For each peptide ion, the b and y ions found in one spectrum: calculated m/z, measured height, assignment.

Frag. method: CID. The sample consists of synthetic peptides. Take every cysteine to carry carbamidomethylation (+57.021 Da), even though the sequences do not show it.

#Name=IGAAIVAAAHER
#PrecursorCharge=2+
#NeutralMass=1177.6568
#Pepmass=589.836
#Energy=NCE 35
|m/z (Th)|I|assignment|
|-----|-----|-----|
|1065.580|1|y11|
|1008.559|1|y10|
|1004.552|5|b11|
|937.521|4|y9|
|875.510|6|b10|
|866.484|27|y8|
|753.400|100|y7|
|738.451|4|b9|
|667.414|6|b8|
|654.332|75|y6|
|596.377|2|b7|
|583.295|18|y5|
|533.294|11|y11^2|
|525.340|13|b6|
|512.258|26|y4|
|504.783|16|y10^2|
|469.264|10|y9^2|
|441.220|16|y3|
|438.259|2|b10^2|
|433.746|9|y8^2|
|426.271|15|b5|
|377.204|2|y7^2|
|327.670|2|y6^2|
|313.187|22|b4|
|304.162|8|y2|
|242.150|5|b3|
|175.119|4|y1|
|171.113|1|b2|
//

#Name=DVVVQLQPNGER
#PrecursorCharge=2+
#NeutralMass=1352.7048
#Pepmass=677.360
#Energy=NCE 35
|m/z (Th)|I|assignment|
|-----|-----|-----|
|1179.600|2|b11|
|1139.617|1|y10|
|1050.558|1|b10|
|1040.548|12|y9|
|993.536|1|b9|
|941.480|27|y8|
|879.493|1|b8|
|813.421|23|y7|
|782.441|48|b7|
|700.337|43|y6|
|654.382|49|b6|
|619.846|2|y11^2|
|572.279|100|y5|
|570.312|14|y10^2|
|541.298|9|b5|
|520.778|14|y9^2|
|475.226|1|y4|
|471.244|2|y8^2|
|413.239|13|b4|
|407.214|1|y7^2|
|361.183|2|y3|
|314.171|15|b3|
|304.162|1|y2|
|215.103|4|b2|
//

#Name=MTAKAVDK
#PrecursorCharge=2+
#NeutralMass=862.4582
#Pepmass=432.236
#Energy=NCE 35
|m/z (Th)|I|assignment|
|-----|-----|-----|
|732.425|50|y7|
|717.360|58|b7|
|631.377|100|y6|
|602.333|17|b6|
|560.340|24|y5|
|503.265|11|b5|
|432.245|1|y4|
|432.228|1|b4|
|366.716|48|y7^2|
|361.208|7|y3|
|359.184|5|b7^2|
|316.192|9|y6^2|
|304.133|5|b3|
|301.670|2|b6^2|
|280.674|2|y5^2|
|262.140|19|y2|
|252.136|1|b5^2|
|233.095|21|b2|
|147.113|22|y1|
//

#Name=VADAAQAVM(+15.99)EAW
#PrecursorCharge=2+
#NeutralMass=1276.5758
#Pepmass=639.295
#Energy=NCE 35
|m/z (Th)|I|assignment|
|-----|-----|-----|
|1178.515|1|y11|
|1107.478|1|y10|
|1073.493|100|b11|
|1002.456|14|b10|
|992.451|2|y9|
|921.413|6|y8|
|873.413|15|b9|
|850.376|16|y7|
|726.378|61|b8|
|722.318|38|y6|
|651.281|18|y5|
|627.310|24|b7|
|556.273|41|b6|
|552.212|67|y4|
|428.214|9|b5|
|405.177|6|y3|
|357.177|3|b4|
|286.140|2|b3|
|276.134|5|y2|
|205.097|22|y1|
//

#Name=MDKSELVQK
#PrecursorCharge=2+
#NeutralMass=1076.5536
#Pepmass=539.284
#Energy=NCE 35
|m/z (Th)|I|assignment|
|-----|-----|-----|
|946.520|18|y8|
|931.455|19|b8|
|831.493|24|y7|
|803.397|25|b7|
|704.328|43|b6|
|703.398|100|y6|
|616.366|21|y5|
|591.244|9|b5|
|487.324|20|y4|
|473.764|36|y8^2|
|466.231|2|b8^2|
|462.202|9|b4|
|416.250|91|y7^2|
|402.202|1|b7^2|
|375.170|12|b3|
|374.240|10|y3|
|352.668|1|b6^2|
|296.126|1|b5^2|
|275.171|9|y2|
|247.075|5|b2|
|244.166|5|y4^2|
//